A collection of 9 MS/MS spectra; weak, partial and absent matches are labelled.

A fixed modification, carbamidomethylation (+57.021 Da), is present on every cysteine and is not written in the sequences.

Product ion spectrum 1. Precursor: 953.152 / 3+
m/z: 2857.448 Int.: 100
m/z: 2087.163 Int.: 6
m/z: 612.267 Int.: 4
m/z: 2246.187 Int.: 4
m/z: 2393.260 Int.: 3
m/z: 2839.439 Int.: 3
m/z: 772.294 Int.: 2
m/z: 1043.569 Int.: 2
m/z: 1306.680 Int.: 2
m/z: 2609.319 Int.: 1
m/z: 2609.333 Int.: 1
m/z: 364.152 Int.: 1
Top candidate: TFDTFCPLGPALVTK(hib)DTIADPHNLK (unlikely, 30%)
Peak identities:
2857.448: precursor
612.267: b5
2246.187: y20
2393.260: y21
772.294: b6
1043.569: y19²⁺
2609.333: y23
364.152: b3

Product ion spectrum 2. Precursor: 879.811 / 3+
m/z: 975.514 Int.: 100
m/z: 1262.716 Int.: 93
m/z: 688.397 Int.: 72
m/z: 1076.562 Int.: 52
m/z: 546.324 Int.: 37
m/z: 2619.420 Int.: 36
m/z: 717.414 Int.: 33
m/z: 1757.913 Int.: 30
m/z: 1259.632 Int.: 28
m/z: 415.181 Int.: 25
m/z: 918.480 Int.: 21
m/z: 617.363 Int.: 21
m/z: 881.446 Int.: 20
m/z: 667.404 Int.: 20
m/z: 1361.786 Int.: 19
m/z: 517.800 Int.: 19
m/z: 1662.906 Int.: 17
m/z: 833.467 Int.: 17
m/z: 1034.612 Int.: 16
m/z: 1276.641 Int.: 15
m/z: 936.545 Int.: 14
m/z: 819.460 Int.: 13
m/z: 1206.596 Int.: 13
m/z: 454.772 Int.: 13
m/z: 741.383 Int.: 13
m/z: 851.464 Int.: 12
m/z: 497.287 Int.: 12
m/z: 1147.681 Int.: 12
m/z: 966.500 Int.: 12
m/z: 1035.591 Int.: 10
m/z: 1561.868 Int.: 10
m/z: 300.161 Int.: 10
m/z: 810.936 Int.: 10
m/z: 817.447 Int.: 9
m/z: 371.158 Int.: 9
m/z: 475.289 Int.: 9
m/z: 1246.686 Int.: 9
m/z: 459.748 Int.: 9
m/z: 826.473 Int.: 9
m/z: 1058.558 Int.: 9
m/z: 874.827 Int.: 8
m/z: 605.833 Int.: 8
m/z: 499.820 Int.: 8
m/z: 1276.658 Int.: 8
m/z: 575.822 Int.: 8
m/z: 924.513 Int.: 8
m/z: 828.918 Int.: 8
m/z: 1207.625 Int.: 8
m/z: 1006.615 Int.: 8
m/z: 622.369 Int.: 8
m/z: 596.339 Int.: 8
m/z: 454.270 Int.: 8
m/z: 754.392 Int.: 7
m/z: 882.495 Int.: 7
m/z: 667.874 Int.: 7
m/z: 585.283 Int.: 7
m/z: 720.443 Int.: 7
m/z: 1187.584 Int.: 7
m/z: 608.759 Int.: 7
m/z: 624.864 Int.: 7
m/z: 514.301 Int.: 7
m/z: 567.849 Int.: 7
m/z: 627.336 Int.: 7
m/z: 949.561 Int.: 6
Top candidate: VSQVVHK(hib)AVLDVAETGTEAAAATGVK (possible, 40%)
Peak identities:
975.514: y11
1262.716: b11
688.397: y8
1076.562: y12
546.324: y6
1259.632: y14-NH3
415.181: internal DVAE
918.480: y10
617.363: y7
1361.786: b12
517.800: b9²⁺
1662.906: b15
1034.612: b9
1276.641: y14
851.464: b16-H2O²⁺
1147.681: b10
966.500: b18-H2O²⁺
1561.868: b14
817.447: y9
475.289: y5
459.748: y10²⁺
1058.558: y12-H2O
1187.584: y13-H2O

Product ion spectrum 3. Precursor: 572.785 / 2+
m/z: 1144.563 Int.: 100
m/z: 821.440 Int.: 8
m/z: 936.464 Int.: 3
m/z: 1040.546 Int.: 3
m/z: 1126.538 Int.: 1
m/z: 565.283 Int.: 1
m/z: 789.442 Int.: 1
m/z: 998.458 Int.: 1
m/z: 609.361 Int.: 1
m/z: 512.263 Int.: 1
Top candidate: HADPDFTK(hib)K (possible, 40%)
Peak identities:
1144.563: precursor
821.440: y6
936.464: y7
998.458: b8
609.361: y4

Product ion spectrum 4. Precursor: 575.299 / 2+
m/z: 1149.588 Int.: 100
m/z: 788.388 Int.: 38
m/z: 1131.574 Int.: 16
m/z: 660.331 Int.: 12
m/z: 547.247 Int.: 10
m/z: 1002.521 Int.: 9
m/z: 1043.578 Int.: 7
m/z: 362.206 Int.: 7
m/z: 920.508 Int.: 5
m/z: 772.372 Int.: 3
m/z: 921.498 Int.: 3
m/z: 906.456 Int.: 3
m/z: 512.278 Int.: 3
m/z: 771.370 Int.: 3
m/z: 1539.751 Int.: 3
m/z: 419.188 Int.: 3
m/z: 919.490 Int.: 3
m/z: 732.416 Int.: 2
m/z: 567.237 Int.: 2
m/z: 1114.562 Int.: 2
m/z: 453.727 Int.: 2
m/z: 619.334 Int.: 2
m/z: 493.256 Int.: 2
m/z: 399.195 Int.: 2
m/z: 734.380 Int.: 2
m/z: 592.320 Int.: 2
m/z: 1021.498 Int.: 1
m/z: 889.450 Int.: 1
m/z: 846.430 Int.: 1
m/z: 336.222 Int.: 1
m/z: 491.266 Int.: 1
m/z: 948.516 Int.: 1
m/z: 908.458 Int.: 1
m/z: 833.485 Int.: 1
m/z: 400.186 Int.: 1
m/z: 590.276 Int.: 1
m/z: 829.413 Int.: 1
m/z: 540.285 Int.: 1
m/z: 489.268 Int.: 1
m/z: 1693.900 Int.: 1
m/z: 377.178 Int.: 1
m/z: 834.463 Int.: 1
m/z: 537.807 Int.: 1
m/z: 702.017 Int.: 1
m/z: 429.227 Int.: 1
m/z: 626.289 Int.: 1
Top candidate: FK(hib)QLQDER (probable, 90%)
Peak identities:
1149.588: precursor
788.388: y6
660.331: y5
547.247: y4
1002.521: y7
362.206: b2
419.188: y3
846.430: b6
829.413: b6-NH3

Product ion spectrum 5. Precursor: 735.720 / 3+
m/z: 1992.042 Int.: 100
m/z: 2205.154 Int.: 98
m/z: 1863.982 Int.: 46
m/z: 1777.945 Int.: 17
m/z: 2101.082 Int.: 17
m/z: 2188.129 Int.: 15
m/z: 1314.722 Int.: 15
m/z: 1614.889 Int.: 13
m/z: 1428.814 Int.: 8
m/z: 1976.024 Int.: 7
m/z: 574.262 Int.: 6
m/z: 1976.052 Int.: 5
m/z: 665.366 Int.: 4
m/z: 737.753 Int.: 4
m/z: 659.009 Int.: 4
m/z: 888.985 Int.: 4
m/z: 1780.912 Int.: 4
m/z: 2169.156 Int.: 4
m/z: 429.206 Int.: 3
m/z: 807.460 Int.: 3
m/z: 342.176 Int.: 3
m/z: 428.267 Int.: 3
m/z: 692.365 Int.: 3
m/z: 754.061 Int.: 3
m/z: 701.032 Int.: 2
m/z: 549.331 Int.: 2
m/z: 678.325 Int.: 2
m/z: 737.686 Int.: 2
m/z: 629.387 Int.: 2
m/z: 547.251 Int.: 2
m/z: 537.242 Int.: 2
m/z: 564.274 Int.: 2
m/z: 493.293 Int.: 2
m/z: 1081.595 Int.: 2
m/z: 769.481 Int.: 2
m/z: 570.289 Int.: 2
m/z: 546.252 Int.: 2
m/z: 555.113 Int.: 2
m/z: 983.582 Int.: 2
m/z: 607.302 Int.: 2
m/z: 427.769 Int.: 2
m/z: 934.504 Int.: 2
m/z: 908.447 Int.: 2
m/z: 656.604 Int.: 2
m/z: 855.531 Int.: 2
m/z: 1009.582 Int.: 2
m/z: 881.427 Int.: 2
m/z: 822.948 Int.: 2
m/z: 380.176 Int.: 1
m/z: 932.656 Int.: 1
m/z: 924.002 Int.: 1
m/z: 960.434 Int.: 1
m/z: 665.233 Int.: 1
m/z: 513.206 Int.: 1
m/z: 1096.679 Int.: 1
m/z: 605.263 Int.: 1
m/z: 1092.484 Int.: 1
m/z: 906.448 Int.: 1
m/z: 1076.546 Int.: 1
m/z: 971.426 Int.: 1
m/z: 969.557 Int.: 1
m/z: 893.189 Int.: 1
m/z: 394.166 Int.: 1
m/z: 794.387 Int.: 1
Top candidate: NVQSYWIW(diox)LEPMKPIIR (possible, 40%)
Peak identities:
1992.042: y15
2205.154: precursor
1863.982: y14
1314.722: y10
574.262: b5-H2O
888.985: y13²⁺
429.206: b4
807.460: y12²⁺
342.176: b3
983.582: y8
427.769: y7²⁺
1092.484: b8-NH3

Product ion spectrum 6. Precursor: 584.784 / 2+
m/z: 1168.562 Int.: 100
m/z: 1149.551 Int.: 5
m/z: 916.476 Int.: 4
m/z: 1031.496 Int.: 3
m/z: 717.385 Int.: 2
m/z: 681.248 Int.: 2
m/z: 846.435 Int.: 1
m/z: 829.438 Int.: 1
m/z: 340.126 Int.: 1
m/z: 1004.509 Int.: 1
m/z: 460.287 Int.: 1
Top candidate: YGTEEQK(hib)AR isolated at M+1 (possible, 40%)
Peak identities:
717.385: y5
846.435: y6
1004.509: y8
460.287: y3

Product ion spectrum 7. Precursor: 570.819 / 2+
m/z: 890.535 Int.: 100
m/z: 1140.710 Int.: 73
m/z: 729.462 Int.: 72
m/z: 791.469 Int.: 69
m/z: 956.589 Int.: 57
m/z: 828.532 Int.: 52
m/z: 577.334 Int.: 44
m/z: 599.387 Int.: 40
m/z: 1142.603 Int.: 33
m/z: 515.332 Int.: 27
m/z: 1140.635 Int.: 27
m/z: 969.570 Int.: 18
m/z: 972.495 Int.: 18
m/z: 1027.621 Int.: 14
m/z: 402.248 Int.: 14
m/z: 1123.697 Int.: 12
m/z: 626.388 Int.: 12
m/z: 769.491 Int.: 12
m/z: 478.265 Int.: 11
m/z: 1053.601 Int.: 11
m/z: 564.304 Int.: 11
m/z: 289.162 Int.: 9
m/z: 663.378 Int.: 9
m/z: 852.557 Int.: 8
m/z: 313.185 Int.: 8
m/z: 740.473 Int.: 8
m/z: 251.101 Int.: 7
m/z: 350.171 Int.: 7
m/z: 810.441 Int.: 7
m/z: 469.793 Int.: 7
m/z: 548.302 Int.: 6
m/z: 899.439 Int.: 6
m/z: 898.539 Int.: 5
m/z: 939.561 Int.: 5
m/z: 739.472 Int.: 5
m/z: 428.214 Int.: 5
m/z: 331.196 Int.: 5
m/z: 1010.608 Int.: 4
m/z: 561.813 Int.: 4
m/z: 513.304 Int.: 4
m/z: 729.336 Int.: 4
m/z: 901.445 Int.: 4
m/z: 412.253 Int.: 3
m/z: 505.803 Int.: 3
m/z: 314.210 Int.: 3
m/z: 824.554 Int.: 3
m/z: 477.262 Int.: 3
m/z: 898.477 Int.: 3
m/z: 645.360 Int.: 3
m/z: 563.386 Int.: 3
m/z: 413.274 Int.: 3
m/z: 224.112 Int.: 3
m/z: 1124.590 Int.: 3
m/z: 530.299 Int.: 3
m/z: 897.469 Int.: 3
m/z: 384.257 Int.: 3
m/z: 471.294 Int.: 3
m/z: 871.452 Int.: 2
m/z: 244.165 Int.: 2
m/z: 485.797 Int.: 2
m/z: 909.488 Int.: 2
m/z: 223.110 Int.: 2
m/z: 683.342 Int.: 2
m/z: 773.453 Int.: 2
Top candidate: SYVK(hib)VFSPK (probable, 90%)
Peak identities:
890.535: y7
791.469: y6
577.334: y5
1140.635: precursor
478.265: y4
1053.601: y8
564.304: b4
663.378: b5
313.185: y3-H2O
251.101: b2
350.171: b3
810.441: b6
331.196: y3
561.813: precursor-H2O²⁺
645.360: b5-H2O
413.274: internal VK(hib)V
897.469: b7
244.165: y2
223.110: a2
773.453: y6-H2O

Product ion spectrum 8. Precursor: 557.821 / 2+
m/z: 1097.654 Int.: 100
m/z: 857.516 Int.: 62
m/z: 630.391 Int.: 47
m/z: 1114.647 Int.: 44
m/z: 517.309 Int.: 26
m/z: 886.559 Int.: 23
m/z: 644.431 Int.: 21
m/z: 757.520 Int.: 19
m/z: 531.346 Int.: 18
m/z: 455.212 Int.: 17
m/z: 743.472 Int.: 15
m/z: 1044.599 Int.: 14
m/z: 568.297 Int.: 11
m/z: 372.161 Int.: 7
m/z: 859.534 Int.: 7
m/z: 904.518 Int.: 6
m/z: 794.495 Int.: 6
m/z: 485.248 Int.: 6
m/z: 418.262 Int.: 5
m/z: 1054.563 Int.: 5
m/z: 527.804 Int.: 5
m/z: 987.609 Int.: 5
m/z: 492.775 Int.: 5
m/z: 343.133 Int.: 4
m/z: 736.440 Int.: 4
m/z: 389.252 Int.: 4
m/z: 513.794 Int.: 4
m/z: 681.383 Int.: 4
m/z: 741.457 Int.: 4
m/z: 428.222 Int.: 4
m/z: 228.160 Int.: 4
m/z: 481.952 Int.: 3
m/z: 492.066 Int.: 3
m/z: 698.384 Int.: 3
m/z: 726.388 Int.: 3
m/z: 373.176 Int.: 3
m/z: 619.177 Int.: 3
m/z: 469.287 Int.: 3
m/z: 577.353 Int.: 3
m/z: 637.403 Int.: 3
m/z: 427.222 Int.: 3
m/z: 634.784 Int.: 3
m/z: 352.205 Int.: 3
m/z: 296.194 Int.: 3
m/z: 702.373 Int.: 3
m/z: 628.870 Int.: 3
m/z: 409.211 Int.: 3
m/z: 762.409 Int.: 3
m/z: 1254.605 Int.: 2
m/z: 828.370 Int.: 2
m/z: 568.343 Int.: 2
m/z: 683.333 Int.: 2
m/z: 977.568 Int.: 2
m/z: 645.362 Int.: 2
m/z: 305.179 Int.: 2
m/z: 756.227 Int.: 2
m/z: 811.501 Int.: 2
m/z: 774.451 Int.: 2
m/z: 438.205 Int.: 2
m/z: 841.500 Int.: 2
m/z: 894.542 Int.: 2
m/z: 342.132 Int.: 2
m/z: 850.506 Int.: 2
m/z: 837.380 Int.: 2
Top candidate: AWNLLQK(hib)R (probable, 90%)
Peak identities:
857.516: y6
630.391: y4
517.309: y3
743.472: y5
372.161: b3
485.248: b4
389.252: y2
513.794: y7-NH3²⁺
726.388: b6

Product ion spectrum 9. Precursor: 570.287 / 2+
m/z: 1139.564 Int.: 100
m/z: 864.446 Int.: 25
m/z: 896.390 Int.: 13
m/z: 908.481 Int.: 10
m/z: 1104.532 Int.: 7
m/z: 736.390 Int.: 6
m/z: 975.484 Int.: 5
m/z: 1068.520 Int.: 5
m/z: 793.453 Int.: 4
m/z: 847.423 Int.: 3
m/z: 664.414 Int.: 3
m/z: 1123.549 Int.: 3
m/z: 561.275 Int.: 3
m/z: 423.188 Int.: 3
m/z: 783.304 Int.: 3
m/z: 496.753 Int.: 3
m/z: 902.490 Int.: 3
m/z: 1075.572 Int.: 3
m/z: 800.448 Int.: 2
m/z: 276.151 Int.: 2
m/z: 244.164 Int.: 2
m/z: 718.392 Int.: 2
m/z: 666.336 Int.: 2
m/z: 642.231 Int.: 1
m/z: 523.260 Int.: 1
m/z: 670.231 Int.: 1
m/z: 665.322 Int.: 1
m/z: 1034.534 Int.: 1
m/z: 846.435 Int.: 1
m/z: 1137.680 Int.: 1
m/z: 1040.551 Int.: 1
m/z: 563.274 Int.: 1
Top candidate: FQQK(hib)VM(ox)EK (probable, 90%)
Peak identities:
1139.564: precursor
864.446: y6
736.390: y5
975.484: y7-NH3
847.423: y6-NH3
561.275: precursor-H2O²⁺
423.188: y3
496.753: y7²⁺
800.448: y6-CH4SO
276.151: y2
846.435: y6-H2O

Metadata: Organism(s): Mus musculus. Enzymatic digestion was performed using trypsin. Mass spectrometer: timsTOF Pro. Note that fragments of known charge are reported as if singly charged.